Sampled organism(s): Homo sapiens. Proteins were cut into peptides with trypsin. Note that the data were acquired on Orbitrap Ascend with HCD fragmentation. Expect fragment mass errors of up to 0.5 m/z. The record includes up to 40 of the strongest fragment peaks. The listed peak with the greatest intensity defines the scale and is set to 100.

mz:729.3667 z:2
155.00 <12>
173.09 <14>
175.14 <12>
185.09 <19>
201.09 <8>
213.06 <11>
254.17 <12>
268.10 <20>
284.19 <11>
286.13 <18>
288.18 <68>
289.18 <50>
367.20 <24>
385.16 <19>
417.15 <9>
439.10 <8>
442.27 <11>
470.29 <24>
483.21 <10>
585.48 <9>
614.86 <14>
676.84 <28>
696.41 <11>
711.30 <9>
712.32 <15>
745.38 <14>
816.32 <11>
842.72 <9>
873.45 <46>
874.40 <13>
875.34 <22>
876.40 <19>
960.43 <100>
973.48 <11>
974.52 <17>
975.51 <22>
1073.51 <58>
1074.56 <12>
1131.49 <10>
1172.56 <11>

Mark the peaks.
185.09 -> y1 or b2, 268.10 -> b3-H2O, 284.19 -> y2, 286.13 -> b3, 367.20 -> b4-H2O, 385.16 -> b4, 470.29 -> y4, 585.48 -> b6 or y5, 745.38 -> y6, 816.32 -> y7, 873.45 -> y8 or b9, 960.43 -> y9, 1073.51 -> y10, 1074.56 -> y10 isotope, 1172.56 -> y11

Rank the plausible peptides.
LATVLSGAC[Carbamidomethyl]DGEVR[Label:13C(6)15N(4)] - 99%

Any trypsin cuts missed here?
No missed cleavages.

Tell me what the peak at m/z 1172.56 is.
m/z 1172.56 is assigned as y11, that is, the last 11 residues (VLSGACDGEVR), charge 1+.

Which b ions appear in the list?
b3 and b4.

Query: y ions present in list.
y2, y4, y6, y7, y9, y10 and y11.